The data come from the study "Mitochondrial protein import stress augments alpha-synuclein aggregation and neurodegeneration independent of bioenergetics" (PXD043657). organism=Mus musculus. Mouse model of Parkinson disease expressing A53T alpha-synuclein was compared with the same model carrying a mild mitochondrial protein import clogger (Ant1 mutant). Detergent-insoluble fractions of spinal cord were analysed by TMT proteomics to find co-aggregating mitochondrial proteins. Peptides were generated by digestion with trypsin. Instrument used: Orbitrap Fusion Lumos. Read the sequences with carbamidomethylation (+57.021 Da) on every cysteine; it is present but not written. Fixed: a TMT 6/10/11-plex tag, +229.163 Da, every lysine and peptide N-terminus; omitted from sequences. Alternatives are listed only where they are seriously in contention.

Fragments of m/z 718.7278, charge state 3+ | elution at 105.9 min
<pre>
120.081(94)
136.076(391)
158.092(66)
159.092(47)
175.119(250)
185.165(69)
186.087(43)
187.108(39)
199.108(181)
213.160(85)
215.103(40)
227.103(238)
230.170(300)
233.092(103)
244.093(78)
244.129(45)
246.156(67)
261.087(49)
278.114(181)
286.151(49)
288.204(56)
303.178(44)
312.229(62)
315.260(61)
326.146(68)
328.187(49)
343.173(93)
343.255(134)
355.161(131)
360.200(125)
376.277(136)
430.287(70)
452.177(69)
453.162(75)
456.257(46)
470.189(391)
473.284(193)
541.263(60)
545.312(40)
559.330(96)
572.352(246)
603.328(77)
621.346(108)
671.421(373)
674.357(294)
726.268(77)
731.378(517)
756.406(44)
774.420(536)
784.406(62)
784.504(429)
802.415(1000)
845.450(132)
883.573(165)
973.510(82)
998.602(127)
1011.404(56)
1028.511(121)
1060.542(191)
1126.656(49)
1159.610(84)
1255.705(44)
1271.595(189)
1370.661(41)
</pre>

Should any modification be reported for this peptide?
Yes, report deamidation on N4.

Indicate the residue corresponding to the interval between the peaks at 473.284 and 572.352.
Here the gap is 99.068, a match for valine (V) with its residue mass of 99.068.

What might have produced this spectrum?
LSEN[Deamidated]GAPEQDVLVVIGQR
Probability correct: 0.99

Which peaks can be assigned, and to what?
175.12 = y1; 303.18 = y2; 360.20 = y3; 473.28 = y4; 572.35 = y5; 671.42 = y6; 784.50 = y7; 883.57 = y8; 998.60 = y9; 1126.66 = y10; 1255.71 = y11; 343.26 = b1; 430.29 = b2; 559.33 = b3; 674.36 = b4; 731.38 = b5; 802.42 = b6; 1028.51 = b8; 1271.60 = b10; 1370.66 = b11; 158.09 = y1-NH3; 286.15 = y2-NH3; 343.17 = y3-NH3; 456.26 = y4-NH3; 784.41 = b6-H2O; 315.26 = a1; 774.42 = a6; 185.17 = int. VL-CO; 186.09 = int. GQ; 187.11 = int. DV-CO; 199.11 = int. PE-CO; 213.16 = int. VL; 215.10 = int. DV; 227.10 = int. PE; 244.09 = int. QD; 312.23 = int. VLV; 328.19 = int. DVL; 355.16 = int. PEQ; 470.19 = int. PEQD; 230.17 = whole tag

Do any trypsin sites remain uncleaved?
It has none.